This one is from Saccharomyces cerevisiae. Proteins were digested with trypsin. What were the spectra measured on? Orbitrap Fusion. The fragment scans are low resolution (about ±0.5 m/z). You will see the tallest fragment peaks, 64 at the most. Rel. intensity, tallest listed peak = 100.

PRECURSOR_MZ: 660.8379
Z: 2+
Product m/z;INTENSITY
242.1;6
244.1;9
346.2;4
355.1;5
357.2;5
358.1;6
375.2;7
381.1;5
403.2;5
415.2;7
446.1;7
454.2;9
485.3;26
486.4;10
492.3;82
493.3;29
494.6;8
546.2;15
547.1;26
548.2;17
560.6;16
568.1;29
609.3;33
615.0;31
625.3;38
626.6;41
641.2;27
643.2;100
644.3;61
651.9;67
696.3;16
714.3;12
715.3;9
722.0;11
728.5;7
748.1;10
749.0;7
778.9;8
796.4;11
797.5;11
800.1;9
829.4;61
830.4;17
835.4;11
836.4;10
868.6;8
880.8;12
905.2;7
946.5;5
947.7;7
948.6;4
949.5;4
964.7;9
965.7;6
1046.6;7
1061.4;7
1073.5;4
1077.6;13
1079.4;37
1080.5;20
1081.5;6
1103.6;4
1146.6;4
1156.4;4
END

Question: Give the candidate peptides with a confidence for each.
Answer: IKDEIDDPFTK
Assignment confidence: almost certain
Other possibilities: none found

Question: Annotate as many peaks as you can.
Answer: 492.3 = y4; 651.9 = precursor-H2O(2+); 829.4 = b7; 1079.4 = y9; 493.3 = y4 iso1; 1080.5 = y9 iso1; 830.4 = b7 iso1; 696.3 = b6-H2O; 714.3 = b6; 835.4 = y7; 1061.4 = y9-H2O; 242.1 = b2; 357.2 = b3; 946.5 = y8-H2O; 1156.4 = b10-H2O; 1073.5 = b9; 1146.6 = a10

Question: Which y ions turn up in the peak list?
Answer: y4, y7 and y9.

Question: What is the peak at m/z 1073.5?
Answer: The peak at m/z 1073.5 is assigned to b9, which represents the first 9 residues (IKDEIDDPF), charge 1+.

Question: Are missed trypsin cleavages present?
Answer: Yes; the enzyme missed 1, after K2.